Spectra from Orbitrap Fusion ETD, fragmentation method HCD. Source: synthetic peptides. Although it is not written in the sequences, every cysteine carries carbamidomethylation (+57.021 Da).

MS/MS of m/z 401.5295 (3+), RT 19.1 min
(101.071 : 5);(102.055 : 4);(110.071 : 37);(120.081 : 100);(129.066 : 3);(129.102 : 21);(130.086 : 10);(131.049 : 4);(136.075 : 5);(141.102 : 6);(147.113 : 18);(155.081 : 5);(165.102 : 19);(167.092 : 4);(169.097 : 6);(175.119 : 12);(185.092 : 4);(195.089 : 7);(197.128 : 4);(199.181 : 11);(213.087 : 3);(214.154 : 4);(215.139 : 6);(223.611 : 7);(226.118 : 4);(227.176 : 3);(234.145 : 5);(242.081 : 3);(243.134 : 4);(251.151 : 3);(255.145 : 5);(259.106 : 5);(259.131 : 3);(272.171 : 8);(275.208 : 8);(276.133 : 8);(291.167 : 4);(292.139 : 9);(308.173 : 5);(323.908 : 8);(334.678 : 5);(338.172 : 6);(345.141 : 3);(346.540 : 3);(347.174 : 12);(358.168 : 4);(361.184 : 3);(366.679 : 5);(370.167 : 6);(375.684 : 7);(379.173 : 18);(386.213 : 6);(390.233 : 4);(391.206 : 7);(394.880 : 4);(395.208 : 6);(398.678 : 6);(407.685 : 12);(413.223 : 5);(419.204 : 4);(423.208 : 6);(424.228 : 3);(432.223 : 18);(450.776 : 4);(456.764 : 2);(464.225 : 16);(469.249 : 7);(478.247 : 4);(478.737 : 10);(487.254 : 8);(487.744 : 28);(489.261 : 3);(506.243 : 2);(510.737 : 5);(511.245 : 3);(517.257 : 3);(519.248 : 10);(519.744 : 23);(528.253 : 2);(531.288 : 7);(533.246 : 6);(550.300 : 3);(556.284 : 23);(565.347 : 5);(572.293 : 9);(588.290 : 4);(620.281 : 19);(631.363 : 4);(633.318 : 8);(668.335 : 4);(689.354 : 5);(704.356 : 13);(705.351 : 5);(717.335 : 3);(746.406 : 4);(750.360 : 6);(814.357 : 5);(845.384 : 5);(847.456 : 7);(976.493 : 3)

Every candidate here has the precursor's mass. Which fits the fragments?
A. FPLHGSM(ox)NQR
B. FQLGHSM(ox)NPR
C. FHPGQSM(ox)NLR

B, sequence FQLGHSM(ox)NPR. The counts of b and y ions that match are 3 for A, 11 for B and 2 for C.

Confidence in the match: 0.99
Ions assigned: 175.119 -> y1, 272.171 -> y2, 386.213 -> y3, 533.246 -> y4, 620.281 -> y5, 379.173 -> y6^2, 814.357 -> y7, 407.685 -> y7^2, 464.225 -> y8^2, 528.253 -> y9^2, 276.133 -> b2, 255.145 -> y2-17, 469.249 -> y4-64, 556.284 -> y5-64, 347.174 -> y6-64^2, 370.167 -> y6-18^2, 750.360 -> y7-64, 375.684 -> y7-64^2, 398.678 -> y7-18^2, 432.223 -> y8-64^2, 519.248 -> y9-18^2, 519.744 -> y9-17^2, 259.106 -> b2-17, 308.173 -> internal LGH, 395.208 -> internal LGHS, 101.071 -> immonium Q, 110.071 -> immonium H, 120.081 -> immonium F